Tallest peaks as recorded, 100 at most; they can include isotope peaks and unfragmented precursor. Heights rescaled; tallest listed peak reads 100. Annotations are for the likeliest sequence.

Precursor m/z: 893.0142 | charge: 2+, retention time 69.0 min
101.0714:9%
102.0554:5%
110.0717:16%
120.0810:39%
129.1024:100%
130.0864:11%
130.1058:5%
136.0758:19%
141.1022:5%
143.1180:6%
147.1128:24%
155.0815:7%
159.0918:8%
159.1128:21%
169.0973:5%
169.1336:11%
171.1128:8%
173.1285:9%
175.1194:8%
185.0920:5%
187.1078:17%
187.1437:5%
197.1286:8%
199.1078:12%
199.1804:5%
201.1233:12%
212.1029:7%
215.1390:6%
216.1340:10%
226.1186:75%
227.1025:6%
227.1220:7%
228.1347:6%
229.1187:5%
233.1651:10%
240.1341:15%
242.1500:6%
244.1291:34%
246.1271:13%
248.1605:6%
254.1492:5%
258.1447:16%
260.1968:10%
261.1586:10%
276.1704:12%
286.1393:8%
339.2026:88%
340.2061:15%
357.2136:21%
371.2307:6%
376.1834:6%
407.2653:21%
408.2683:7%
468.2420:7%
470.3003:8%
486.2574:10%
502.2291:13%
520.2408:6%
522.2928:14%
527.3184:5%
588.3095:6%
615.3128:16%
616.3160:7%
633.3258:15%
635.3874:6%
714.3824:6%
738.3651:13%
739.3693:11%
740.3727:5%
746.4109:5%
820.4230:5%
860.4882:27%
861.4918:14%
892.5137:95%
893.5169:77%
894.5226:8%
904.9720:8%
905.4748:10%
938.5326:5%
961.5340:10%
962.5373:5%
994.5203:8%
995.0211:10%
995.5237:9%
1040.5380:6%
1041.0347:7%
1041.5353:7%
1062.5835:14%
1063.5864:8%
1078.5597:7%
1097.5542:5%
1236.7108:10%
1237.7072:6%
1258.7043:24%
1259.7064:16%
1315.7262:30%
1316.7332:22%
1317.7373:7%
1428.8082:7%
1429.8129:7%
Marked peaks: 101.0714 imm(Q), 102.0554 imm(E), 120.0810 imm(F), 129.1024 a1, 130.0864 y1-NH3, 130.1058 a1 iso1, 143.1180 internal LG-CO, 147.1128 y1, 155.0815 internal GP, 169.1336 internal PV-CO, 171.1128 internal LG, 173.1285 internal SL-CO, 197.1286 internal PV, 199.1078 internal TP, 201.1233 internal SL, 216.1340 a2, 226.1186 b2-H2O, 227.1025 internal PE, 227.1220 b2-H2O iso1, 242.1500 internal QL, 244.1291 b2, 254.1492 internal GPV, 339.2026 b3-H2O, 340.2061 b3-H2O iso1, 357.2136 b3, 371.2307 internal SLLG, 470.3003 b4, 502.2291 internal PEFQ, 527.3184 b5, 615.3128 internal PEFQL, 616.3160 internal PEFQL iso1, 714.3824 internal PEFQLV, 746.4109 y6-NH3, 860.4882 y7, 861.4918 y7 iso1, 961.5340 y8, 962.5373 y8 iso1, 1062.5835 y9, 1063.5864 y9 iso1, 1258.7043 y11, 1259.7064 y11 iso1, 1315.7262 y12, 1316.7332 y12 iso1, 1317.7373 y12 iso2, 1428.8082 y13, 1429.8129 y13 iso1
Assignment: [Carbamidomethyl]-VSLLGPVTTPEFQLVK, 70% / another sequence or form, 30%
Observed mass: 1784.014 Da

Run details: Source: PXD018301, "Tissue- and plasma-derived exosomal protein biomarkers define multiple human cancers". Species in the dataset: Homo sapiens and Mus musculus. Experimental condition: strain: 4T1 (breast cancer cell line); material: exosomes from cell culture supernatant; extract: sequential ultracentrifugation, tryptic digest. The proteins were cleaved with trypsin. MS2 fragmentation method: HCD.